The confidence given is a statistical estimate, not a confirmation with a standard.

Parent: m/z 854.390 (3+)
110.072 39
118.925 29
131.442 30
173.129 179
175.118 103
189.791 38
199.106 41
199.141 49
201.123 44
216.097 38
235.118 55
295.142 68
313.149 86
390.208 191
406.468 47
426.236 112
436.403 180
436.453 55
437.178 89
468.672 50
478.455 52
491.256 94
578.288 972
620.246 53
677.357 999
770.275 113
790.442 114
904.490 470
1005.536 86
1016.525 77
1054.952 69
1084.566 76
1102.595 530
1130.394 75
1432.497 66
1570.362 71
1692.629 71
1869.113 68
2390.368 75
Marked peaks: {"175.118": "y1 +R", "390.208": "y3 +SQ", "491.256": "y4 +T", "578.288": "y5 +S", "677.357": "y6 +V", "790.442": "y7 +L", "904.490": "y8 +N", "1005.536": "y9 +T", "201.123": "b2 +SL", "1084.566": "y10-H2O", "620.246": "b12-H2O^2", "173.129": "a2", "199.106": "internal PT", "216.097": "internal TN", "235.118": "internal PH", "295.142": "internal NPT-H2O", "313.149": "internal NPT", "426.236": "internal PTNL", "437.178": "internal PHSD", "110.072": "immonium H"}
First choice: SLEPHSDSMDSASNPTNLVSTSQR at M+1
Assignment confidence: 90%
PTMs: none
Protein: Polycomb protein SCMH1 (SCMH1, Q96GD3)
Position in protein: 502-525
Observed mass: 2560.148 Da (M+1 peak)
Residues the ladder does not order: S1-L2, E3-P15, S22-Q23

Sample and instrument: The sample material stems from Homo sapiens. Digestion protease: trypsin. The technique used to fragment the peptides was HCD.